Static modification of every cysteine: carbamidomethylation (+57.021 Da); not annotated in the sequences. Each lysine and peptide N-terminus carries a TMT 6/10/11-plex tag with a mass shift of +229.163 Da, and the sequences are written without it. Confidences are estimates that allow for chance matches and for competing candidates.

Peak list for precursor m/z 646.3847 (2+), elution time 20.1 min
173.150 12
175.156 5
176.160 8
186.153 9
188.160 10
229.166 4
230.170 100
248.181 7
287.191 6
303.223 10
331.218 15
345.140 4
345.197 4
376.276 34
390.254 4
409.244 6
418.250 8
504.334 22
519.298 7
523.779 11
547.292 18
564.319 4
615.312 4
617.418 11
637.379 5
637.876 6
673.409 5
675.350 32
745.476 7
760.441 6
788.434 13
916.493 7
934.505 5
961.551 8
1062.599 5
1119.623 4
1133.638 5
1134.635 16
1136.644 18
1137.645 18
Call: TSEQIQK
Assignment confidence: 0.99
Alternatives: none in contention
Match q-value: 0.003
From protein: Collagen alpha-3(VI) chain (COL6A3, P12111)
Location: 1412-1418
Protein's organism: Homo sapiens
Specificity: one end was not made by the enzyme
Order taken from the database: none
Marked peaks: 230.170 [intact tag], 376.276 [y1], 675.350 [b4], 504.334 [y2], 547.292 [b3], 331.218 [b1], 788.434 [b5], 617.418 [y3], 303.223 [a1], 418.250 [b2], 961.551 [y6], 519.298 [a3], 916.493 [b6], 745.476 [y4], 637.876 [p-17^2], 760.441 [a5], 637.379 [p-18^2], 390.254 [a2], 345.140 [SEQ internal]

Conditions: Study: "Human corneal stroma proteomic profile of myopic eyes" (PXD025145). Organism of origin: Homo sapiens. Recorded for this sample: run type: fraction series; material: corneal stroma tissue (surgical lenticule); clinical group: myopia; tmt channels: low myopia (3 pools) and high myopia (3 pools); fraction: fraction 5. Protease: trypsin. Mass spectrometer Q Exactive, fragmentation HCD.